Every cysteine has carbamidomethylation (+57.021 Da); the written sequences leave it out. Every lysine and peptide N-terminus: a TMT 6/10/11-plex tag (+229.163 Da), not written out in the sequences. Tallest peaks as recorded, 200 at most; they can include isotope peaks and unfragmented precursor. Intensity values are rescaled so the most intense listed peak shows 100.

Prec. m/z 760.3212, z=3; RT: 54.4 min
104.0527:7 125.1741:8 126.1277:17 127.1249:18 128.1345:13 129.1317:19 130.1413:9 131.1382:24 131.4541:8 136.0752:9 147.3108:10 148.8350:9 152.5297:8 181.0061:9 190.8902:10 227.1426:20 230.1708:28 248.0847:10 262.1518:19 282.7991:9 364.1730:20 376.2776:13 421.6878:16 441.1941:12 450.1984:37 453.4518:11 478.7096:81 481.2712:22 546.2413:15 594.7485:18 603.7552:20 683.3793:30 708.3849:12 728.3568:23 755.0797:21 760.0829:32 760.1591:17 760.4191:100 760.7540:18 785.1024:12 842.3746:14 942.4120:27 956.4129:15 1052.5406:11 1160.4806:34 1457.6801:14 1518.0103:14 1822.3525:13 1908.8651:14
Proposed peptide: GGHMDDGGYSMNFNMSSSR
Confidence: 0.99
Other possibilities: -
Mods: only the fixed ones | Molecular formula: C89[13C]4H140N27[15N]O33S3 | Calculated monoisotopic mass: 2277.9404 Da | Precursor error: +0.6 ppm | Intensity explained: 50% | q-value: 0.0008 | Precursor neutral mass: 2277.942 Da | Order not fixed by the main ion series: G1-H3, M4-D5, N12-S17, S18-R19
Marked peaks:
- y2, 262.1518
- y8, 942.4120
- y10, 1160.4806
- b3, 481.2712
- b5^2, 364.1730
- b6, 842.3746
- b6^2, 421.6878
- b7^2, 450.1984
- b8, 956.4129
- b8^2, 478.7096
- b10^2, 603.7552
- b7-H2O^2, 441.1941
- b10-H2O^2, 594.7485
- imm(M), 104.0527
- imm(Y), 136.0752
- intact tag, 230.1708
- reporter, 126.1277
- reporter, 127.1249
- reporter, 128.1345
- reporter, 129.1317
- reporter, 130.1413
- reporter, 131.1382

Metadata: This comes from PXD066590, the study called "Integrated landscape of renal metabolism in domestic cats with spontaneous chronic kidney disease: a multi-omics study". Species of origin: Felis catus. The study profiles metabolic reprogramming in the kidneys of domestic cats with spontaneous chronic kidney disease, comparing healthy controls, early-stage (IRIS 1/2) and late-stage (IRIS 3/4) CKD. Renal cortex and medulla proteomes were measured with TMT 6-plex multiplexing, with pooled reference channels in every set, alongside serum metabolomics and tissue RNA-seq. The sample: material: kidney medulla. Digestion enzyme: trypsin. The mass spectrometer used for acquisition was Orbitrap Fusion Lumos.